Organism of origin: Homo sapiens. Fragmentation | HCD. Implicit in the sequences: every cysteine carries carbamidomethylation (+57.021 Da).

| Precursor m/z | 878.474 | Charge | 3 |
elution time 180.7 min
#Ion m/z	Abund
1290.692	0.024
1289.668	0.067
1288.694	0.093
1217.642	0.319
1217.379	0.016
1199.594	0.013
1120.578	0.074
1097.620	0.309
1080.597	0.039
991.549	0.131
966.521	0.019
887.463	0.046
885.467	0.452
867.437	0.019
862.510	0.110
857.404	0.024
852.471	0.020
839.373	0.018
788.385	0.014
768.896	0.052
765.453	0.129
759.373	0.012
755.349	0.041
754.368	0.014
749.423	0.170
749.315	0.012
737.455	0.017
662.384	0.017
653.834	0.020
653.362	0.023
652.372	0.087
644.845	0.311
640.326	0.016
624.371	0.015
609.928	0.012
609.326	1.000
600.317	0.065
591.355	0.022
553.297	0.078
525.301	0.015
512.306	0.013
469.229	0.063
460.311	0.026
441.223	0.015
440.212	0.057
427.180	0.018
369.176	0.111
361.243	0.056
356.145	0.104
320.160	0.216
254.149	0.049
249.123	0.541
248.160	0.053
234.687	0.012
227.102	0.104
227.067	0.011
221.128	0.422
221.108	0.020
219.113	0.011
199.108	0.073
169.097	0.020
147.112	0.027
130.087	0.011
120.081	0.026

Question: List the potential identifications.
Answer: IQVDIGGGQTKTFAPEEISAMVLTK [strong, 90%]

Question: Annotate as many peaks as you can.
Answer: 609.326 y11(2+), 249.123 int TF, 221.128 int TF-28, 1217.642 y11, 644.845 y12(2+), 320.160 int TFA, 749.423 y7, 991.549 y9, 862.510 y8, 227.102 int PE, 356.145 int PEE, 1288.694 y12, 1120.578 y10, 199.108 int PE-28, 600.317 y11-18(2+), 469.229 int PEEI, 361.243 y3, 248.160 y2, 768.896 y14(2+), 147.112 y1, 120.081 Imm-F, 460.311 y4, 591.355 y5, 169.097 int AP, 427.180 int APEE, 662.384 y6, 130.087 y1-17, 219.113 int FA

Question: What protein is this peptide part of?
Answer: Endoplasmic reticulum chaperone BiP (HSPA5, P11021), residues 128 to 152.

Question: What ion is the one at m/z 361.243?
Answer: The annotation at m/z 361.243 is y3, which stands for the last 3 residues (LTK), charge 1+.